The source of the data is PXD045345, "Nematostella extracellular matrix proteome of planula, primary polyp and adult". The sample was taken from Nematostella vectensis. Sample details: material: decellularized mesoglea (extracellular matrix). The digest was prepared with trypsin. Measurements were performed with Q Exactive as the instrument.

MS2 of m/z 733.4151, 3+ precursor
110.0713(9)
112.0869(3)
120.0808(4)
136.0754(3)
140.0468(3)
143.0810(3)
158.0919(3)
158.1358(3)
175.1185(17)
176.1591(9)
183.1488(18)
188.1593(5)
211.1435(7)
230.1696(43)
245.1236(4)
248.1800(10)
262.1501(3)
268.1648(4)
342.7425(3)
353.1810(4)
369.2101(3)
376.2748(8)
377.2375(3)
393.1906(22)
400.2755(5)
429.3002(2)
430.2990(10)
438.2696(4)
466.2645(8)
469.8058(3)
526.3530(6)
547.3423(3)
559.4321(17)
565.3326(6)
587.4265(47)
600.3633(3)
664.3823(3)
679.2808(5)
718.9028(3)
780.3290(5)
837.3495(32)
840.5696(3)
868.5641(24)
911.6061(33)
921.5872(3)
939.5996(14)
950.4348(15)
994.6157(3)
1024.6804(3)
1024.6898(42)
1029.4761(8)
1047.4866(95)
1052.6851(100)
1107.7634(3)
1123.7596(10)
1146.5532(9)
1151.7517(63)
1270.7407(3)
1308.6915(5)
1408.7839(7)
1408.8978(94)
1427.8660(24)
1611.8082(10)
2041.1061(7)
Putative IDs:
1. (tmt)-K(tmt)PPSAIVPLGTGNDMSR: 99%
Calculated mass: 2197.2295 Da | Backbone bonds with an ion: 13 of 16 | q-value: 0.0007 | Source protein: Diacylglycerol kinase (NEMVEDRAFT_v1g172662, A7SNX6) | Location: 619-635 | Organism: Nematostella vectensis | Precursor neutral mass: 2197.223 Da | Residues whose order the peaks leave open: P3-S4, G12-D14
Peak annotations: y1 at 175.12; y2 at 262.15; y3 at 393.19; y6 at 679.28; y7 at 780.33; y8 at 837.35; y9 at 950.43; y10 at 1047.49; y11 at 1146.55; y16 at 1611.81; b1 at 587.43; b2++ at 342.74; b4 at 868.56; b5 at 939.60; b6 at 1052.69; b7 at 1151.75; y1-NH3 at 158.09; y2-NH3 at 245.12; y10-H2O at 1029.48; b5-H2O at 921.59; a1 at 559.43; a4 at 840.57; a5 at 911.61; a6 at 1024.69; a7 at 1123.76; PL-CO internal at 183.15; PL internal at 211.14; PLG internal at 268.16; PPSA internal at 353.18; PSAI internal at 369.21; PPSAI internal at 466.26; PPSAIV internal at 565.33; imm R-NH3 at 112.09; intact tag at 230.17